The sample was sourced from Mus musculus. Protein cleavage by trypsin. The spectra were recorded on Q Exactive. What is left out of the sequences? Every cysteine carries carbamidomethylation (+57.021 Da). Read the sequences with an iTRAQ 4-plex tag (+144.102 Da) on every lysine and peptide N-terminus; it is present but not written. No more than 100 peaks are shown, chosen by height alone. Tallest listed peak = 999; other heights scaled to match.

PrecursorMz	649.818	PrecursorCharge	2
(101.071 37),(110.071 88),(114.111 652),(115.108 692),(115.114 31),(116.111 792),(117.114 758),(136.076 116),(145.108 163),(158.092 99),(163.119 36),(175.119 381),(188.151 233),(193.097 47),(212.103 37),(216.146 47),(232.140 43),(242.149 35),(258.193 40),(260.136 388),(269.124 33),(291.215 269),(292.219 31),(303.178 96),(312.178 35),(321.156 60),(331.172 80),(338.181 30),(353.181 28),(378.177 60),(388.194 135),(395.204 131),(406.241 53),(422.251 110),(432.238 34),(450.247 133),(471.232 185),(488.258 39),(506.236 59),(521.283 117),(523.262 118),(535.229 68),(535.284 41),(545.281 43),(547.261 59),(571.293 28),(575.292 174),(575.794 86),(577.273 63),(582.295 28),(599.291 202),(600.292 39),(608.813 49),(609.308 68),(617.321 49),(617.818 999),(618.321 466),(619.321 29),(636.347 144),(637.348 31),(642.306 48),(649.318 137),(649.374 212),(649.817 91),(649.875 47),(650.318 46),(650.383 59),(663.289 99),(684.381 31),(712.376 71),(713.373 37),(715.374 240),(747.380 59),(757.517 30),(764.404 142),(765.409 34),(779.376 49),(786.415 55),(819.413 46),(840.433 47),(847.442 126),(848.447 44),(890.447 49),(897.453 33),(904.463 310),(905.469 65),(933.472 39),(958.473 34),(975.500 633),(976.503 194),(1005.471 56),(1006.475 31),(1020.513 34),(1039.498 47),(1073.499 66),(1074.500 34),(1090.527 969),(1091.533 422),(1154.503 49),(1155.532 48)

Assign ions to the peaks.
101.071 -> immonium Q | 114.111 -> reporter | 115.108 -> reporter | 115.114 -> reporter | 116.111 -> reporter | 117.114 -> reporter | 136.076 -> immonium Y | 145.108 -> cleaved tag | 158.092 -> y_1-NH3 | 175.119 -> y_1 | 232.140 -> a_1 | 260.136 -> b_1 | 303.178 -> a_2 | 321.156 -> y_2-NH3 | 331.172 -> b_2 | 338.181 -> y_2 | 378.177 -> y_3-NH3 | 388.194 -> b_3 | 395.204 -> y_3 | 471.232 -> b_4-CH4SO | 506.236 -> y_4-NH3 | 523.262 -> y_4 | 535.229 -> b_4 | 599.291 -> b_5-CH4SO | 600.292 -> b_5-CH4SO isotope | 617.818 -> prec-CH4SO(2+) | 618.321 -> prec-CH4SO(2+) isotope | 636.347 -> y_5 | 637.348 -> y_5 isotope | 649.817 -> prec(2+) | 650.318 -> prec(2+) isotope | 663.289 -> b_5 | 712.376 -> b_6-CH4SO | 713.373 -> b_6-CH4SO isotope | 747.380 -> y_6-NH3 | 764.404 -> y_6 | 765.409 -> y_6 isotope | 840.433 -> b_7-CH4SO | 847.442 -> y_7-CH4SO | 848.447 -> y_7-CH4SO isotope | 897.453 -> b_8-CH4SO | 904.463 -> y_8-CH4SO | 905.469 -> y_8-CH4SO isotope | 975.500 -> y_9-CH4SO | 976.503 -> y_9-CH4SO isotope | 1039.498 -> y_9

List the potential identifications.
DAGM[+15.9949]QLQGYR
Est. probability: 0.99

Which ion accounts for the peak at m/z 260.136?
m/z 260.136 corresponds to b_1, i.e. the first residue (D), charge 1+.

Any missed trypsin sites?
None were missed.